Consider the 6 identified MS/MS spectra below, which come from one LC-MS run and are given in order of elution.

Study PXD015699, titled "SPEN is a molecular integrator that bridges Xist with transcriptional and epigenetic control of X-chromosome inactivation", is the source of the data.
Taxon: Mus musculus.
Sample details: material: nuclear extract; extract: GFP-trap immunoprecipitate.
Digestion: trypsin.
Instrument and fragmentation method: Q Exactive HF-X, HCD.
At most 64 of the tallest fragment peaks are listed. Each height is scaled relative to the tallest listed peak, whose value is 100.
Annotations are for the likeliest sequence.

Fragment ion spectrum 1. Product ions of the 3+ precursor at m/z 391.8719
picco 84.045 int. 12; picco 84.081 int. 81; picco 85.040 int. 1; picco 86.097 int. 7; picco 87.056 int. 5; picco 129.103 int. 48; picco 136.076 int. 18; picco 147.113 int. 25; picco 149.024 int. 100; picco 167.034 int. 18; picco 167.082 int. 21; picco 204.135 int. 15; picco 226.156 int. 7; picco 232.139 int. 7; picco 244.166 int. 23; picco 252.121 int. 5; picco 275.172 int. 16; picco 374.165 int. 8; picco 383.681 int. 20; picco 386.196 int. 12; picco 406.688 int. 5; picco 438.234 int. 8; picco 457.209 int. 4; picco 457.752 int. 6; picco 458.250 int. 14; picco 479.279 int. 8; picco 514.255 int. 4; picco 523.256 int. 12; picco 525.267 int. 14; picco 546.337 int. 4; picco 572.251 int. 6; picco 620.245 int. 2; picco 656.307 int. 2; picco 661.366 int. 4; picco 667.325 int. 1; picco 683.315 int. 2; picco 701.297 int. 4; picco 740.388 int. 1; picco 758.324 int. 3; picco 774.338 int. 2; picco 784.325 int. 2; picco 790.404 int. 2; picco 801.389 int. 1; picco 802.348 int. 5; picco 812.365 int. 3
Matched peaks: [(147.11, "y1"), (244.17, "y2"), (523.26, "y8^2+"), (514.26, "b8^2+"), (129.10, "y1-18"), (226.16, "y2-18"), (572.25, "y5-17"), (758.32, "y6-17"), (683.32, "b5-17"), (812.37, "b6-17"), (406.69, "b6-17^2+"), (457.21, "b7-17^2+"), (386.20, "parent-17^3+"), (84.05, "immonium E-18"), (84.08, "immonium K-17"), (87.06, "immonium N")]
Likeliest peptide: KNRWDETPK - probable
Error: +0.0 ppm
Share of listed intensity explained: 44%
Residues whose order the peaks leave open: N2-T7
Probable co-eluting peptide: QMSYAGK (2+, m/z 392.69): y2 204.14, y3 275.17, y4 438.23, y5 525.27, y6 656.31

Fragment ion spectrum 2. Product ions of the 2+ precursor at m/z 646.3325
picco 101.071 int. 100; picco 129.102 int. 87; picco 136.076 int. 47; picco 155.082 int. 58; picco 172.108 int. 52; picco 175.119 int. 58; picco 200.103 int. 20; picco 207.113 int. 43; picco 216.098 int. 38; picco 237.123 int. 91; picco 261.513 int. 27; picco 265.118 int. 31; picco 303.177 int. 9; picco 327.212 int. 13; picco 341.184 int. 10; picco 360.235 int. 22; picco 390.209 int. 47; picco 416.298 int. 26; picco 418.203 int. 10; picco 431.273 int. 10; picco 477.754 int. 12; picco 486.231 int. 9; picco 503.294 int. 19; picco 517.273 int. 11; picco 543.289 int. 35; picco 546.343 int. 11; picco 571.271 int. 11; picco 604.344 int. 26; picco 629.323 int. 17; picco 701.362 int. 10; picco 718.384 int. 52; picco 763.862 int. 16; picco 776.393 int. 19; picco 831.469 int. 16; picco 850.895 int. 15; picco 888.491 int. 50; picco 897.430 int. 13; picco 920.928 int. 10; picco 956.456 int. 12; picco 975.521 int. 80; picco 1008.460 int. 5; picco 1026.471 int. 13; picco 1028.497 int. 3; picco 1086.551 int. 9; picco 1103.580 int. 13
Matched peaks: [(175.12, "y1"), (303.18, "y2"), (390.21, "y3"), (503.29, "y4"), (604.34, "y5"), (718.38, "y6"), (831.47, "y7"), (888.49, "y8"), (975.52, "y9"), (1103.58, "y10"), (701.36, "y6-17"), (1086.55, "y10-17"), (543.29, "y10-18^2+"), (101.07, "immonium Q")]
Likeliest peptide: TSQSGLNTLSQR - confident
Error: -1.8 ppm
Share of listed intensity explained: 41%
Residues whose order the peaks leave open: T1-S2

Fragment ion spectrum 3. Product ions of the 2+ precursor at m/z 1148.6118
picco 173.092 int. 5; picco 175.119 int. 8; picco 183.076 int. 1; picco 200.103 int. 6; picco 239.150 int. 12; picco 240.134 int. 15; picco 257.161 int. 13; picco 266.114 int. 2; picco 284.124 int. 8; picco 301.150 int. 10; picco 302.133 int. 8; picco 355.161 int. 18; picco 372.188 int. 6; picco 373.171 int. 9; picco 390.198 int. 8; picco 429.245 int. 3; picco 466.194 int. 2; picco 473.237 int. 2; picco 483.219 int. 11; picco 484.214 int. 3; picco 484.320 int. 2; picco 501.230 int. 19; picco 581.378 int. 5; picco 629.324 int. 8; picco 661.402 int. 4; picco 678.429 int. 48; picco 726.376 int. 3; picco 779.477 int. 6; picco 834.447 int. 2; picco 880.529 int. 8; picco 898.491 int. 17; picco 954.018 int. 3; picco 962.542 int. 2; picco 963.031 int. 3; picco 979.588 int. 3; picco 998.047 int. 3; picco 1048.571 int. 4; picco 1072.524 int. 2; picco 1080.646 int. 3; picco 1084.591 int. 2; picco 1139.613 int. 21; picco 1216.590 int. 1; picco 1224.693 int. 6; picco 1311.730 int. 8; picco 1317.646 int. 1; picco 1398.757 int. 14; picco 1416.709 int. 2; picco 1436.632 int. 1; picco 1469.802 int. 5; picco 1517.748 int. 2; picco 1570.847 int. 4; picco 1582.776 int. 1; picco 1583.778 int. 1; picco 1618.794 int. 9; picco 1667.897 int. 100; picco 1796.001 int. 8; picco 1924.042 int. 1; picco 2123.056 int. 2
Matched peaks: [(175.12, "y1"), (484.32, "y4"), (581.38, "y5"), (678.43, "y6"), (779.48, "y7"), (880.53, "y8"), (979.59, "y9"), (1080.65, "y10"), (1224.69, "y12"), (1311.73, "y13"), (1398.76, "y14"), (1469.80, "y15"), (1570.85, "y16"), (1667.90, "y17"), (834.45, "y17^2+"), (1796.00, "y18"), (898.49, "y18^2+"), (1924.04, "y19"), (962.54, "y19^2+"), (998.05, "y20^2+"), (1048.57, "y21^2+"), (302.13, "b3"), (373.17, "b4"), (501.23, "b5"), (629.32, "b6"), (726.38, "b7"), (1072.52, "b11"), (1216.59, "b13"), (1317.65, "b14"), (1416.71, "b15"), (1517.75, "b16"), (1618.79, "b17"), (257.16, "y2-17"), (661.40, "y6-17"), (954.02, "y19-17^2+"), (183.08, "b2-18"), (284.12, "b3-18"), (355.16, "b4-18"), (483.22, "b5-18"), (173.09, "a2"), (473.24, "a5"), (1139.61, "parent-18^2+"), (200.10, "internal-AQ"), (301.15, "internal-TAQ"), (372.19, "internal-ATAQ"), (429.25, "internal-TAQK")]
Likeliest peptide: EATAQKPTASSGSTVTTPPPLVR - confident
Error: +0.9 ppm
Share of listed intensity explained: 89%
Residues whose order the peaks leave open: E1-A2, G12-S13, P20-V22

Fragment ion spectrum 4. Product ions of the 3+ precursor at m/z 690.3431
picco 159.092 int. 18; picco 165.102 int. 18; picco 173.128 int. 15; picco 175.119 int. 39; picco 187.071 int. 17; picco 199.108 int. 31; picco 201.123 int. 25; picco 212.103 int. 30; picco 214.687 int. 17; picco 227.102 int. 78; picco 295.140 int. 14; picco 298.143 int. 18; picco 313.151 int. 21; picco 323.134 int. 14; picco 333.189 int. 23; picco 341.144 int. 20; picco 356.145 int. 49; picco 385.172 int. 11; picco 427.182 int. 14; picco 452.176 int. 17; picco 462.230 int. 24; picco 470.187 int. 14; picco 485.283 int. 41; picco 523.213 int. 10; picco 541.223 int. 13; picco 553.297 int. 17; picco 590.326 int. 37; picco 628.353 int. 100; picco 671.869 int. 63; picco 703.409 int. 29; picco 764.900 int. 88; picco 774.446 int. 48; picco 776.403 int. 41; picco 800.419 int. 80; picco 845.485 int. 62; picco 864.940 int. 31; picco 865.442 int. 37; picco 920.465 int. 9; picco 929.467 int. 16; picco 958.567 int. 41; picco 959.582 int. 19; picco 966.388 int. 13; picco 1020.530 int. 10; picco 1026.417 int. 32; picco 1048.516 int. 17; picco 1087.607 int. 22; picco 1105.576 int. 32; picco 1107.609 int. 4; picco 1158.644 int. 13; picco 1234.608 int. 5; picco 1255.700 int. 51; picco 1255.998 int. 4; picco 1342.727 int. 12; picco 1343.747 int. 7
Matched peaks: [(175.12, "y1"), (333.19, "y3"), (462.23, "y4"), (590.33, "y5"), (703.41, "y6"), (774.45, "y7"), (845.49, "y8"), (958.57, "y9"), (1087.61, "y10"), (1158.64, "y11"), (1255.70, "y12"), (628.35, "y12^2+"), (1342.73, "y13"), (671.87, "y13^2+"), (764.90, "y15^2+"), (800.42, "y16^2+"), (864.94, "y17^2+"), (929.47, "y18^2+"), (212.10, "b3"), (341.14, "b4"), (470.19, "b5"), (541.22, "b6"), (323.13, "b4-18"), (452.18, "b5-18"), (523.21, "b6-18"), (313.15, "a4"), (187.07, "internal-GE"), (199.11, "internal-PE-28"), (227.10, "internal-PE"), (356.15, "internal-PEE"), (385.17, "internal-ESPA"), (427.18, "internal-PEEA"), (553.30, "internal-PAELAA"), (865.44, "y17^2+ isotope")]
Likeliest peptide: GGPEEAGESPAELAALKESAR - confident
Error: +0.1 ppm
Share of listed intensity explained: 77%
Residues whose order the peaks leave open: G1-P3, G7-E8, S19-A20

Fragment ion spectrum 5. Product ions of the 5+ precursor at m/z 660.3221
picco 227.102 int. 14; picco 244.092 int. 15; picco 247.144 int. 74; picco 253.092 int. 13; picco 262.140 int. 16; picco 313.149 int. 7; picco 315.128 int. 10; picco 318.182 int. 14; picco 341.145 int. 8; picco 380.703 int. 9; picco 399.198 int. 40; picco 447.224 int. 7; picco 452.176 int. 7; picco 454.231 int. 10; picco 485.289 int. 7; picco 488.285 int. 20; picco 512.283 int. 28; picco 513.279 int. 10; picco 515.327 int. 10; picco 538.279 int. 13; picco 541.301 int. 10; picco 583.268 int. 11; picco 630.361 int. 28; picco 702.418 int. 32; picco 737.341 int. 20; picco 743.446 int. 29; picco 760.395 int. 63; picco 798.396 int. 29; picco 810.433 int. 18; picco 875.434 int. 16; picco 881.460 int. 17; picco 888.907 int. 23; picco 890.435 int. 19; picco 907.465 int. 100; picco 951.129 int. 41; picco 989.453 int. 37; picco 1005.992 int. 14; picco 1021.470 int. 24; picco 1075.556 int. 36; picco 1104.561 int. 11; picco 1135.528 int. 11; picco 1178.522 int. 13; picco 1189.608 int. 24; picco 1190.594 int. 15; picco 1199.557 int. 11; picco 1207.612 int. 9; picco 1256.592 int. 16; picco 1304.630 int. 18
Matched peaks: [(262.14, "y2"), (399.20, "y3"), (512.28, "y4"), (760.40, "y6"), (380.70, "y6^2+"), (907.47, "y7"), (454.23, "y7^2+"), (1075.56, "y9"), (538.28, "y9^2+"), (1189.61, "y10"), (1304.63, "y11"), (798.40, "y13^2+"), (1021.47, "y17^2+"), (951.13, "y25^3+"), (247.14, "b2"), (318.18, "b3"), (447.22, "b4"), (890.44, "y7-17"), (227.10, "internal-PE"), (244.09, "internal-EGG"), (253.09, "internal-HD"), (315.13, "internal-AEGG"), (341.15, "internal-EGGP")]
Likeliest peptide: FVAEGGPELEKVAMEDYKDNPAFTFLHDK - confident
Error: +1.3 ppm
Share of listed intensity explained: 61%
Residues whose order the peaks leave open: F1-V2, G5-V12, A13-D16, Y17-K18, P21-A22, T24-F25, D28-K29

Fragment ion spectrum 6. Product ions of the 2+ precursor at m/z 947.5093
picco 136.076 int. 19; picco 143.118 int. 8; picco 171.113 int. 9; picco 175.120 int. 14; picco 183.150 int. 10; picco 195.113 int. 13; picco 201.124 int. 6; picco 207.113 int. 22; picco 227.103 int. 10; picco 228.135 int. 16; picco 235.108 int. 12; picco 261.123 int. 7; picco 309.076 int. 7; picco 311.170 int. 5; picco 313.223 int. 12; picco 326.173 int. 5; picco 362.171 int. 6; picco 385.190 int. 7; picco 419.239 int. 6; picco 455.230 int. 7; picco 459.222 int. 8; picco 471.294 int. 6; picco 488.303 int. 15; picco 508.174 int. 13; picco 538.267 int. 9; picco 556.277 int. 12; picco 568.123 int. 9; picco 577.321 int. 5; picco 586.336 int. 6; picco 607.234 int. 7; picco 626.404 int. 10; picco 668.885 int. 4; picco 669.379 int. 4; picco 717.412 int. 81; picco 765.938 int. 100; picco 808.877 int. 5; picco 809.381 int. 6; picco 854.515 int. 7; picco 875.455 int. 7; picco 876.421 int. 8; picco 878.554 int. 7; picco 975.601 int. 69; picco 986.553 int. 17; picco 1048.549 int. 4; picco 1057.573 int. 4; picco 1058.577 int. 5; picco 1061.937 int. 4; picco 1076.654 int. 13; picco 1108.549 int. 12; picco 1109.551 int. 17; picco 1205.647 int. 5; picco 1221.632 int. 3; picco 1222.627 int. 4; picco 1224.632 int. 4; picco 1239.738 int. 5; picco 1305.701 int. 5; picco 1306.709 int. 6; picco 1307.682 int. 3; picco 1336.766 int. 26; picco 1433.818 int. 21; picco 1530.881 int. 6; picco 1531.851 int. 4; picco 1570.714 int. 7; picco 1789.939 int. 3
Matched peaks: [(175.12, "y1"), (878.55, "y8"), (975.60, "y9"), (488.30, "y9^2+"), (1076.65, "y10"), (1336.77, "y12"), (668.89, "y12^2+"), (1433.82, "y13"), (717.41, "y13^2+"), (1530.88, "y14"), (765.94, "y14^2+"), (235.11, "b2"), (1789.94, "y16-17"), (207.11, "a2"), (195.11, "internal-PP"), (201.12, "internal-LS"), (227.10, "internal-EP"), (261.12, "internal-PY"), (362.17, "internal-PYT"), (455.23, "internal-PPPY"), (459.22, "internal-PPYT"), (556.28, "internal-PPPYT"), (136.08, "immonium Y")]
Likeliest peptide: SFEPPPYTPPPILSPVR - confident
Error: +0.2 ppm
Share of listed intensity explained: 62%
Residues whose order the peaks leave open: S1-F2, P6-Y7, P10-V16